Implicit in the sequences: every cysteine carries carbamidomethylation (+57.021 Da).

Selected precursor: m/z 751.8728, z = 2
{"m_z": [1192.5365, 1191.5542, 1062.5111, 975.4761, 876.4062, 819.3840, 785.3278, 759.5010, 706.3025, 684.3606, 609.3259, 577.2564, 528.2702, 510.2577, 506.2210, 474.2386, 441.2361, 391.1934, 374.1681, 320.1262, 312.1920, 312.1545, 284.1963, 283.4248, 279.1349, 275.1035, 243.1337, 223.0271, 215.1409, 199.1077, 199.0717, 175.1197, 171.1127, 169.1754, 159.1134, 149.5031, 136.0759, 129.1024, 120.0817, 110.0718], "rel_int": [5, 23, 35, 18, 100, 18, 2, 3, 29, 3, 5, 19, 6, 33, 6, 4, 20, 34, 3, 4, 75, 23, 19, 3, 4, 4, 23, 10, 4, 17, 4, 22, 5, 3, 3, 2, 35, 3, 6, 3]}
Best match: [Formyl]-AVLESVGIEADSER (0.90)
Modifications: formylation on the N-terminus; Chemical formula: C62H103N17O26; Calculated monoisotopic mass: 1501.7260 Da; Intensity explained: 81%; Backbone bonds with an ion: 11 of 13; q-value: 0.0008; Source protein: 60S acidic ribosomal protein P2 (SMACR_00256, A0A8S9A4E6); Species: Sordaria macrospora; Measured neutral mass: 1501.731 Da; Residues whose order the peaks leave open: A1-V2, S12-E13
What each peak is: 175.1197 [y1], 391.1934 [y3], 506.2210 [y4], 577.2564 [y5], 706.3025 [y6], 819.3840 [y7], 876.4062 [y8], 975.4761 [y9], 1062.5111 [y10], 1191.5542 [y11], 199.1077 [b2], 312.1920 [b3], 441.2361 [b4], 528.2702 [b5], 684.3606 [b7], 374.1681 [y3-NH3], 510.2577 [b5-H2O], 609.3259 [b6-H2O], 171.1127 [a2], 284.1963 [a3], 215.1409 [int. LE-CO], 243.1337 [int. LE]

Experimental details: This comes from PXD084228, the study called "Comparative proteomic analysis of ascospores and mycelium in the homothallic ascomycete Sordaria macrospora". Organism: Sordaria macrospora. The peptides come from proteins digested with trypsin. How were the spectra acquired? On Q Exactive HF, using HCD.